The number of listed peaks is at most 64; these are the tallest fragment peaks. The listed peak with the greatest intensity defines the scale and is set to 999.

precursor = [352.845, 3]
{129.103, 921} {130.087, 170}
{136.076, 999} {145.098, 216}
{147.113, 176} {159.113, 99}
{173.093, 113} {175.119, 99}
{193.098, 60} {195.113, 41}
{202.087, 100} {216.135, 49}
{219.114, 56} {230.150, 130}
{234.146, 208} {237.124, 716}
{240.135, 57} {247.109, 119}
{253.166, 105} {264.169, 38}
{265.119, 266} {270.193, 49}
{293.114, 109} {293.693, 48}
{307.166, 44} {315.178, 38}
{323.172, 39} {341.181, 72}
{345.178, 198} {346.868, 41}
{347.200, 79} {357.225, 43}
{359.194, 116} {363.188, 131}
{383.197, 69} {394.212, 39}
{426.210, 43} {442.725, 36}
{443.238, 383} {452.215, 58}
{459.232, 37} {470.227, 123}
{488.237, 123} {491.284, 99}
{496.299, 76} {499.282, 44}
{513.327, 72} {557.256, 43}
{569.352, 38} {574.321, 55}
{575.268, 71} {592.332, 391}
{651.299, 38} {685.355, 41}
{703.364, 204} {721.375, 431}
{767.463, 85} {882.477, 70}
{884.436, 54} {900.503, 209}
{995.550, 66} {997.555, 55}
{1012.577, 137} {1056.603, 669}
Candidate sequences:
  ATYETKESK | secure, 99%
Elemental formula: C45H73N11O18 | Theoretical neutral mass: 1055.5135 Da | Matched intensity: 50% | Backbone bonds with an ion: 7 of 8 | Observed mass: 1055.513 Da | Stretches of unproven order: A1-T2
Fragment ions:
{129.103, 921} [y(1)-H2O] {130.087, 170} [y(1)-NH3]
{136.076, 999} [Imm-Y] {145.098, 216} [a(2)]
{147.113, 176} [y(1)] {159.113, 99} [n/a]
{173.093, 113} [b(2)] {175.119, 99} [n/a]
{193.098, 60} [n/a] {195.113, 41} [n/a]
{202.087, 100} [n/a] {216.135, 49} [y(2)-H2O]
{219.114, 56} [n/a] {230.150, 130} [n/a]
{234.146, 208} [y(2)] {237.124, 716} [n/a]
{240.135, 57} [n/a] {247.109, 119} [n/a]
{253.166, 105} [n/a] {264.169, 38} [n/a]
{265.119, 266} [n/a] {270.193, 49} [n/a]
{293.114, 109} [n/a] {293.693, 48} [n/a]
{307.166, 44} [n/a] {315.178, 38} [n/a]
{323.172, 39} [n/a] {341.181, 72} [int ETK-H2O]
{345.178, 198} [y(3)-H2O] {346.868, 41} [n/a]
{347.200, 79} [n/a] {357.225, 43} [n/a]
{359.194, 116} [int ETK] {363.188, 131} [y(3)]
{383.197, 69} [n/a] {394.212, 39} [n/a]
{426.210, 43} [n/a] {442.725, 36} [y(7)++]
{443.238, 383} [n/a] {452.215, 58} [n/a]
{459.232, 37} [n/a] {470.227, 123} [n/a]
{488.237, 123} [int ETKE] {491.284, 99} [y(4)]
{496.299, 76} [n/a] {499.282, 44} [n/a]
{513.327, 72} [n/a] {557.256, 43} [n/a]
{569.352, 38} [n/a] {574.321, 55} [y(5)-H2O]
{575.268, 71} [n/a] {592.332, 391} [y(5)]
{651.299, 38} [n/a] {685.355, 41} [n/a]
{703.364, 204} [y(6)-H2O] {721.375, 431} [y(6)]
{767.463, 85} [n/a] {882.477, 70} [n/a]
{884.436, 54} [y(7)] {900.503, 209} [n/a]
{995.550, 66} [n/a] {997.555, 55} [n/a]
{1012.577, 137} [n/a] {1056.603, 669} [n/a]
Probable second peptide in the scan: RLSRTPGNR, charge 3, m/z 352.87; its peaks: 175.119 y(1); 270.193 b(2); 357.225 b(3); 443.238 y(4); 513.327 b(4); 900.503 y(8)

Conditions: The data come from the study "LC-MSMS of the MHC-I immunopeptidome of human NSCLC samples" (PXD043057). Organism of origin: Homo sapiens. Sample conditions: material: lung tumor tissue; clinical group: non-small cell lung carcinoma; extract: MHC class I immunoprecipitation (W6/32), eluted peptides. The peptides were analyzed without enzymatic digestion. For these measurements the instrument was orbitrap.